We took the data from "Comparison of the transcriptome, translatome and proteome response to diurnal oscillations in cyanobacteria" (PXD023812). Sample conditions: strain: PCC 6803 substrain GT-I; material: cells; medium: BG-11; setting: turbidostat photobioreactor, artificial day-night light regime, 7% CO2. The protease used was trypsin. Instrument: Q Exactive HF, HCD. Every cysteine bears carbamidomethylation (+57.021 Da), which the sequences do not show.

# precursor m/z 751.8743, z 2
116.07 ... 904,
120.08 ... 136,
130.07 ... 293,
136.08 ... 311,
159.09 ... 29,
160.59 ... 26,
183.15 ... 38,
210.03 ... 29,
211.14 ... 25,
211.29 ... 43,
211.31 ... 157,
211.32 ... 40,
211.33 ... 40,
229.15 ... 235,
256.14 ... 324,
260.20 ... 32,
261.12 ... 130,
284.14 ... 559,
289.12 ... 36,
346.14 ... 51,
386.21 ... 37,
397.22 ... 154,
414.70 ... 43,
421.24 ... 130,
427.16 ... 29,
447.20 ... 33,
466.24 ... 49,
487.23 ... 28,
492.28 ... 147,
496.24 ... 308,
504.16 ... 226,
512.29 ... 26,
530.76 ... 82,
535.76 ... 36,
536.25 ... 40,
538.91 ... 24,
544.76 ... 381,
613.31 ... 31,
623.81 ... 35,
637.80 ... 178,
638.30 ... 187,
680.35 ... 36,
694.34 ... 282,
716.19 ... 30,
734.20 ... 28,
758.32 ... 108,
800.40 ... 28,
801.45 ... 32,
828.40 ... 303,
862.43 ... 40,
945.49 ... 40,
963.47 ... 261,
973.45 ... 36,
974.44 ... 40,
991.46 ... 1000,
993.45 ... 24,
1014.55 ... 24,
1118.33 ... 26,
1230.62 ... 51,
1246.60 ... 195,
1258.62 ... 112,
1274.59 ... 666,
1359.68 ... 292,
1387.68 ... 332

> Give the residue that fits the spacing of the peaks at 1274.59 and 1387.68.
The observed gap, 113.09, agrees with the residue mass of leucine or isoleucine (L/I), 113.08.

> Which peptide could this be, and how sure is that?
- RPPDFSQYPWLP - 99%

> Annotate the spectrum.
m/z 991.46: b8
m/z 116.07: y1
m/z 1274.59: b10
m/z 284.14: int. PW
m/z 544.76: b9^2+
m/z 1387.68: b11
m/z 256.14: int. PW-CO
m/z 136.08: imm Y
m/z 496.24: b8^2+
m/z 828.40: b7
m/z 1359.68: a11
m/z 694.34: b11^2+
m/z 963.47: a8
m/z 229.15: y2
m/z 1246.60: a10
m/z 638.30: b10^2+ isotope
m/z 637.80: b10^2+
m/z 397.22: y3-H2O
m/z 120.08: imm F
m/z 261.12: int. YP
m/z 466.24: b4
m/z 414.70: b7^2+
m/z 536.25: b9-NH3^2+
m/z 974.44: b8-NH3
m/z 535.76: b9-H2O^2+
m/z 973.45: b8-H2O
m/z 447.20: int. YPW
m/z 613.31: b5
m/z 159.09: imm W
m/z 487.23: b8-H2O^2+
m/z 800.40: a7
m/z 512.29: y4
m/z 211.14: y2-H2O

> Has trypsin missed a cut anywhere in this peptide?
No site was missed.

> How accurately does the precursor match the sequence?
The theoretical m/z is 751.8750, which gives an error of -0.9 ppm.